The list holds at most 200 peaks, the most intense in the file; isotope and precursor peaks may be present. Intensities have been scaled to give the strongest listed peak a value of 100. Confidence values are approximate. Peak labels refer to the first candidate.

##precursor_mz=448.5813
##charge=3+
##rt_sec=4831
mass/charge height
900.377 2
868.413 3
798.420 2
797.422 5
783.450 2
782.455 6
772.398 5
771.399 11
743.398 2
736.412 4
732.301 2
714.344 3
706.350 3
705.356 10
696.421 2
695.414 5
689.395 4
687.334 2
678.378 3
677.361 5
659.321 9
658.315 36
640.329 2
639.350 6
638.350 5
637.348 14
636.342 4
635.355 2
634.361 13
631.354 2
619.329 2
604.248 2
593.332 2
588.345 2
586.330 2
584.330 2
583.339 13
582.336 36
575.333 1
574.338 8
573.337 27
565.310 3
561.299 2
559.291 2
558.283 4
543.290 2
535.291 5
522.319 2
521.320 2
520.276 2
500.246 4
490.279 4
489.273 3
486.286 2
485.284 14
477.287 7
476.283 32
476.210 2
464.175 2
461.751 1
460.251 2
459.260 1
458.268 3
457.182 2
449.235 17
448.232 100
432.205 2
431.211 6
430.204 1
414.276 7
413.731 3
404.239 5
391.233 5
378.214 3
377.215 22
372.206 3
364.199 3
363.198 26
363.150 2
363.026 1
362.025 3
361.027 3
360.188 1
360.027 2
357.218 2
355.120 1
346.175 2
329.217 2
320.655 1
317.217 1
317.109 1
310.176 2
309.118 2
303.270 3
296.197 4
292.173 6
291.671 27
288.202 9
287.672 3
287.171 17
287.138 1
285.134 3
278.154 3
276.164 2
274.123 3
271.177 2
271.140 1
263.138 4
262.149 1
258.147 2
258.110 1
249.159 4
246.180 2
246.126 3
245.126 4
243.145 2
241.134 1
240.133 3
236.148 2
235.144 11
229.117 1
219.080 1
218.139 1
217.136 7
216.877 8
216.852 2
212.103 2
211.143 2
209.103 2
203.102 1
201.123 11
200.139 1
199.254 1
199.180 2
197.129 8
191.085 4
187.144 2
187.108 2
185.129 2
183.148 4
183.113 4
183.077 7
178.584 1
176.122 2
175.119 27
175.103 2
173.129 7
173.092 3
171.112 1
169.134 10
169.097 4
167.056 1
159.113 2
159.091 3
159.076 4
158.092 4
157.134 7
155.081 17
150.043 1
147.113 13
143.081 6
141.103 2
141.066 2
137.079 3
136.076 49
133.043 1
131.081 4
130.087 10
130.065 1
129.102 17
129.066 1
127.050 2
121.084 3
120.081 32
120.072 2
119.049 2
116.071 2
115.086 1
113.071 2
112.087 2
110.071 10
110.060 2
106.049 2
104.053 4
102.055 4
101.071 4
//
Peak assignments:
- immonium R-17, 112.09
- a2, 131.08
- b2-18, 141.07
- y1-17, 158.09
- b2, 159.08
- y1, 175.12
- y1 isotope, 176.12
- y2, 276.16
- y5^2+, 287.17
- y5^2+ isotope, 287.67
- b6-18^2+, 320.66
- y3-17, 360.19
- y3, 377.22
- y3 isotope, 378.21
- b4, 430.20
- y4-18, 458.27
- y4-17, 459.26
- y4, 476.28
- y4 isotope, 477.29
- int. DRLD, 500.25
- b5, 543.29
- y5, 573.34
- y5 isotope, 574.34
- y10-18^2+, 584.33
- y10^2+, 593.33
- b6, 658.32
- b6 isotope, 659.32
- b7, 771.40
- b7 isotope, 772.40
Candidates, best first: {"GTDRLDLPVTTR": "confident"}
PTMs: none
Chemical formula: C56H98N18O20
Precursor error: +1.2 ppm
Share of listed intensity explained: 23%
Backbone bonds with an ion: 9 of 11

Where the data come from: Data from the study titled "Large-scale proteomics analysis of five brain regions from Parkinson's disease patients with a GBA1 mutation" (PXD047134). Sample origin: Homo sapiens. Recorded for this sample: material: brain tissue; clinical group: idiopathic Parkinson's disease. Digestion was done with trypsin. Setup: Q Exactive HF, HCD.